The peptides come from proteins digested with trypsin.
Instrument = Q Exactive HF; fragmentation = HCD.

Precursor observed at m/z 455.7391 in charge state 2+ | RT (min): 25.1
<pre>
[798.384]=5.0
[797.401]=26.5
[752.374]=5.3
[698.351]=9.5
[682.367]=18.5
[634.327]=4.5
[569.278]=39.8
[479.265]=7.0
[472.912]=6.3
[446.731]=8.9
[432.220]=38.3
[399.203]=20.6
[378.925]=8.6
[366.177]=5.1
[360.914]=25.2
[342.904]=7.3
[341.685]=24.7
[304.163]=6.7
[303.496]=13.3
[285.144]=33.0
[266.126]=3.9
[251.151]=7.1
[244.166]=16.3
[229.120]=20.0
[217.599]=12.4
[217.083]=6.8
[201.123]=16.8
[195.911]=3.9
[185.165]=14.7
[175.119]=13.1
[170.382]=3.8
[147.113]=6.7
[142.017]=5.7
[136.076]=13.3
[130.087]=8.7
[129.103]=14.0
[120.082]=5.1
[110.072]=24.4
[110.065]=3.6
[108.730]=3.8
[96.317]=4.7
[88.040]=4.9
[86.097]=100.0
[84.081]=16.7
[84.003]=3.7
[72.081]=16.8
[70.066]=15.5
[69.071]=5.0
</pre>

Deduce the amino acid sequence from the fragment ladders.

Since the precursor at m/z 455.7391 has charge 2+, its neutral mass is 909.464 Da.

y ions: C-terminus first, starting mass water plus a proton (19.018):
y1 175.119: +156.101 = R
y2 304.163: +129.044 = E
y3 432.220: +128.057 = Q
y4 569.278: +137.058 = H
y5 682.367: +113.089 = L/I
y6 797.401: +115.034 = D
Intact peptide (MH+) less the final y ion: 113.07 = L/I

b series, N-terminal residue first, counted from a proton (1.007):
b2 229.120: +228.113 = maybe D + L/I, or E + V, or M + P; order not shown
b4 479.265: +250.145 = maybe H + L/I; order not shown
Subtracting water and the last b ion from MH+: 413.20 = a gap that this step does not resolve

The matching sequence is IDLHQER, which has a calculated mass of 909.467 Da. Telling L from I takes more than these masses.

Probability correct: 0.99
Explained peaks:
86.097  imm L/I
569.278  y4
432.220  y3
285.144  y4²⁺
797.401  y6
341.685  y5²⁺
110.072  imm H
399.203  y6²⁺
229.120  b2
682.367  y5
201.123  a2
175.119  y1
446.731  parent-H2O²⁺
251.151  internal LH
479.265  b4
304.163  y2
366.177  internal DLH
88.040  imm D
266.126  internal HQ